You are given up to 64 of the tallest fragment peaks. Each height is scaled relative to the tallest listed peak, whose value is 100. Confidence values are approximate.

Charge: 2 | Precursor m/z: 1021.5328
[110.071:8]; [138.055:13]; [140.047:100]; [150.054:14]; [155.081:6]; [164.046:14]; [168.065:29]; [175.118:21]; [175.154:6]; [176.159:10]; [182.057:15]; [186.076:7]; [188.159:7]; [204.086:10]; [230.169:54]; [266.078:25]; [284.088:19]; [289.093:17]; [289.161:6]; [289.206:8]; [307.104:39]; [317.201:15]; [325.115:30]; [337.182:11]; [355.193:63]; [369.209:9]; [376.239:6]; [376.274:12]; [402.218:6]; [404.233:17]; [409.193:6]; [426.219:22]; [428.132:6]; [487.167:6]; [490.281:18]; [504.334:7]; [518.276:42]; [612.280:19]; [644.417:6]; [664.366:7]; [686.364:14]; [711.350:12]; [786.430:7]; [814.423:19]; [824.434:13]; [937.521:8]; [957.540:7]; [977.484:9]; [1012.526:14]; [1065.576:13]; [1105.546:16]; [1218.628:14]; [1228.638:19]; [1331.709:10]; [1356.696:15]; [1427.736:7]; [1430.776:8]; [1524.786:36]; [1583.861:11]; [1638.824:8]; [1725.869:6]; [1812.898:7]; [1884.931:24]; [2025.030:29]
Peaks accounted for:
175.118,y(1) +R
289.161,y(2) +N
426.219,y(3) +H
612.280,y(5) +GE
711.350,y(6) +V
824.434,y(7) +I
937.521,y(8) +I
1065.576,y(9) +Q
1228.638,y(10) +Y
1356.696,y(11) +Q
1427.736,y(12) +A
1524.786,y(13) +P
1638.824,y(14) +N
1725.869,y(15) +S
317.201,b(1) +[TMT6plex]-S
404.233,b(2) +S
518.276,b(3) +N
686.364,b(5) +PA
814.423,b(6) +Q
977.484,b(7) +Y
1105.546,b(8) +Q
1218.628,b(9) +I
1331.709,b(10) +I
1430.776,b(11) +V
409.193,y(3)-NH3
289.206,a(1)
376.239,a(2)
490.281,a(3)
786.430,a(6)
1012.526,precursor-H2O 2+
110.071,immonium H
230.169,intact tag
Best match: [TMT6plex]-SSNPAQYQIIVGEHNR
Probability: 99%
Mods: a TMT 6/10/11-plex tag on the N-terminus; Elemental formula: C85[13C]4H141N26[15N]O28; Calculated mass: 2041.0544 Da; Precursor error: -1.6 ppm; Backbone bonds with an ion: 14 of 15; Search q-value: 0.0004; Measured neutral mass: 2041.051 Da; Residues whose order the peaks leave open: G12-E13

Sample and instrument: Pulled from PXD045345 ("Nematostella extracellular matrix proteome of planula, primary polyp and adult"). Sampled organism(s): Nematostella vectensis. Conditions of this sample: material: decellularized mesoglea (extracellular matrix). The protease used was trypsin. These spectra were measured on Q Exactive.